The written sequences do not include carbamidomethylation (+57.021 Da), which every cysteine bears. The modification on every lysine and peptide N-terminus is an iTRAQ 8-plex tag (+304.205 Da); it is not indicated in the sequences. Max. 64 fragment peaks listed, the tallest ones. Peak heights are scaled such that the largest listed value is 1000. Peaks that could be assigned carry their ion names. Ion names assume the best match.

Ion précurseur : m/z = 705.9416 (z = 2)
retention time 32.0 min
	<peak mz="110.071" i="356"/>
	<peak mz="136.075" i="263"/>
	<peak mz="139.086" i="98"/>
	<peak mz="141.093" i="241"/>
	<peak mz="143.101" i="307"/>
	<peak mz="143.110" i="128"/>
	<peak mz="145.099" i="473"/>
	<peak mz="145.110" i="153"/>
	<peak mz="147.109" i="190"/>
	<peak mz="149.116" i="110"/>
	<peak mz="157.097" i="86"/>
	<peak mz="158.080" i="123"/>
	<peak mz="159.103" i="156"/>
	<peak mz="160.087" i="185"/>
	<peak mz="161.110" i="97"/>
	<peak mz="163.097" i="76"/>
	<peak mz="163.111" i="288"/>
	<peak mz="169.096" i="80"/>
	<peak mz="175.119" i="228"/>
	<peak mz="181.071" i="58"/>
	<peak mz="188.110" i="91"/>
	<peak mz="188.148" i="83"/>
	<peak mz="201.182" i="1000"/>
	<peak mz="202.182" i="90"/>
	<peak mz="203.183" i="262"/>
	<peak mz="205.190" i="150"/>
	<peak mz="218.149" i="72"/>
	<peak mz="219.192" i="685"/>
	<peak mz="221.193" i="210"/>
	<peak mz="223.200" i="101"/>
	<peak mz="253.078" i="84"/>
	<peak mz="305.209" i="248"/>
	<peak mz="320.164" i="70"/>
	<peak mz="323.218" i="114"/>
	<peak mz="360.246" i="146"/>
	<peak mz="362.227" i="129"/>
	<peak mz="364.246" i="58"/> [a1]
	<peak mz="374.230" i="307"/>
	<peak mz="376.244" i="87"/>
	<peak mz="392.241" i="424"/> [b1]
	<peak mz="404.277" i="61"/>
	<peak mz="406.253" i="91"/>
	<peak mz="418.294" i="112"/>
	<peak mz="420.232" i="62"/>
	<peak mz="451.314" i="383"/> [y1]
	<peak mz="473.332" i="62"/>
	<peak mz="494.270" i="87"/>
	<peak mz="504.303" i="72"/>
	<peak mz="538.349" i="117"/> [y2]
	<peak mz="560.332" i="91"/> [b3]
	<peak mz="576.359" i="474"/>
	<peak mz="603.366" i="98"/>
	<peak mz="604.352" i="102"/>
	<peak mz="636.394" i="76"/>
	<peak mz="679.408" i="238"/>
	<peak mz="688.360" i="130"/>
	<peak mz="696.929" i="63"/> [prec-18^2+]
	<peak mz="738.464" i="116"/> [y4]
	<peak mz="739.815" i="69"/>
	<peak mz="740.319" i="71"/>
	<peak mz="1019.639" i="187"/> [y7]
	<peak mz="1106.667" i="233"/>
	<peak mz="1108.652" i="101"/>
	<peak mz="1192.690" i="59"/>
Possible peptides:
1) SPALSISK: very low, 30%
2) SPAISLSK: very low, 30%
These differ only by I and L, which have the same mass.
Observed mass: 1409.869 Da

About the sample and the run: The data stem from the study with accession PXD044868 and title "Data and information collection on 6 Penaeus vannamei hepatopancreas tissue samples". The sample originates from Penaeus vannamei. Protein cleavage by trypsin. Run on Q Exactive HF.